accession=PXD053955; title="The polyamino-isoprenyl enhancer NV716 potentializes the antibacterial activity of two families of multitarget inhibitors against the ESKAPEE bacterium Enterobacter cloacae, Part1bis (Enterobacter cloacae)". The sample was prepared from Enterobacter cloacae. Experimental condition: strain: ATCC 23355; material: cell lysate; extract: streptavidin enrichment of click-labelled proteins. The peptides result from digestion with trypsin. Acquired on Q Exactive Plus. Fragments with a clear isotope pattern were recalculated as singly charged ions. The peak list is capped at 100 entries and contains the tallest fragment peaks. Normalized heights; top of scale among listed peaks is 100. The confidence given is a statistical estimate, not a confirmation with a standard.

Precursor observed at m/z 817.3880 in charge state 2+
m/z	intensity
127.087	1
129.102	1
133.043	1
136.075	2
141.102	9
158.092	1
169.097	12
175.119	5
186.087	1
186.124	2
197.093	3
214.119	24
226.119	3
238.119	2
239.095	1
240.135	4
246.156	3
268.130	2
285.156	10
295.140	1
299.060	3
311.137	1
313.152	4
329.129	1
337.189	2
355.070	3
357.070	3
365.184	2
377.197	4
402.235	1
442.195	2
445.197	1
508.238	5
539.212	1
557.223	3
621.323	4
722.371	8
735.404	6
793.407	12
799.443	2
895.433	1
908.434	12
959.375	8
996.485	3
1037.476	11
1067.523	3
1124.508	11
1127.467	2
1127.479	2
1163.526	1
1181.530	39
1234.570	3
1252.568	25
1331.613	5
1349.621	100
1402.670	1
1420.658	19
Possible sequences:
1) VNAPAGSEDATLMMAR 99%
Mods: none | Calculated mass: 1632.7600 Da | Error: +0.9 ppm | Share of listed intensity explained: 85% | Bonds covered: 14 of 15 | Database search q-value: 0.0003 | Protein: M20 family metallo-hydrolase (HWQ14_17545, A0A7H8UIL7) | Location: 368-383 | Organism: Enterobacter cloacae | Residues whose order the peaks leave open: V1-N2
Peak assignments:
141.102: AP-CO internal
158.092: y1-NH3
169.097: AP internal
175.119: y1
186.087: NA internal
186.124: a2
197.093: b2-NH3
214.119: b2
226.119: PAG internal
240.135: APA internal
246.156: y2
268.130: b3-NH3
285.156: b3
313.152: PAGS internal
365.184: b4-NH3
377.197: y3
442.195: PAGSE internal
508.238: y4
557.223: PAGSED internal
621.323: y5
722.371: y6
793.407: y7
908.434: y8
1037.476: y9
1124.508: y10
1163.526: y11-H2O
1181.530: y11
1252.568: y12
1331.613: y13-H2O
1349.621: y13
1420.658: y14